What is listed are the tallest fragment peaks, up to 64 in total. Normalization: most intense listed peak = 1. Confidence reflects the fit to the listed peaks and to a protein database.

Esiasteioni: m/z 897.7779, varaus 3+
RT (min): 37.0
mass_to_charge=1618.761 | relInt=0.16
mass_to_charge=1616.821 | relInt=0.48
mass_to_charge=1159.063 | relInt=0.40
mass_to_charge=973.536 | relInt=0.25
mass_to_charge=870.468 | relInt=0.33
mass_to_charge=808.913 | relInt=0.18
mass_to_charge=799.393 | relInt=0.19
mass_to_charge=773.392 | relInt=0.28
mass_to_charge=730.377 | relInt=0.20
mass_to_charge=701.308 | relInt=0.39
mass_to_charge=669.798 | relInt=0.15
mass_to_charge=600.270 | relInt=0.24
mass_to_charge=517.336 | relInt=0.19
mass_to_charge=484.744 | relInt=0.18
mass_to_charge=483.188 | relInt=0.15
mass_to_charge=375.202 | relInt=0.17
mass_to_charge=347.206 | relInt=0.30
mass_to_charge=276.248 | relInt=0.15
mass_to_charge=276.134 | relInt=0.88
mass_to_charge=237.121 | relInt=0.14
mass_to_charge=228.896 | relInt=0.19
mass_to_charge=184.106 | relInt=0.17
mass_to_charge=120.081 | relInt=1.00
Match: AGFVPSDSNVTPDATMQDILDLKEK (weak, 60%)
Peaks accounted for: 120.081 is Imm-F | 276.134 is b3 | 1616.821 is y14 | 1159.063 is y21^2 | 347.206 is a4 | 517.336 is y4 | 808.913 is y14^2 | 375.202 is b4

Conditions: The sample originates from Eubacterium maltosivorans. Sample conditions: material: cells; medium: basal medium with 2.5 g/L peptone and 2.5 g/L yeast extract; treatment: betaine; dose: 20 mM; time: late exponential phase. Protease: trypsin. Mass spectrometer Orbitrap Exploris 480, fragmentation HCD.